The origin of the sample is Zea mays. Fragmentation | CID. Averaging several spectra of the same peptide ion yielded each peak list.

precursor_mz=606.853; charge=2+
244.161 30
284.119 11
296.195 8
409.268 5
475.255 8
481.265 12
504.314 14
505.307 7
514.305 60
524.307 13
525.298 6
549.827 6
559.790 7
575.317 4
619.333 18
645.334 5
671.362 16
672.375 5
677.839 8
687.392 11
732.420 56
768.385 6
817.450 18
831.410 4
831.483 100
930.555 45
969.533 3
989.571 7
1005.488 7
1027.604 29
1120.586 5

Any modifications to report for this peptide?
Modifications to report: none.

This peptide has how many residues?
Residue count: 12.

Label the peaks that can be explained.
y2 +PK	244.161
y4 +FL	504.314
y5 +D	619.333
y6 +L	732.420
y7 +V	831.483
y8 +V	930.555
y9 +P	1027.604
y9^2	514.305
y10^2 +A	549.827
b6	481.265
b10	969.533
y9-H2O^2	505.307
int(PVV)	296.195
int(VLDF)	475.255
int(PVVLD)	524.307
int(PVVLDF)	671.362
int(PVVLDF) M+1	672.375

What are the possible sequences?
GGAPVVLDFLPK (confidence 0.99)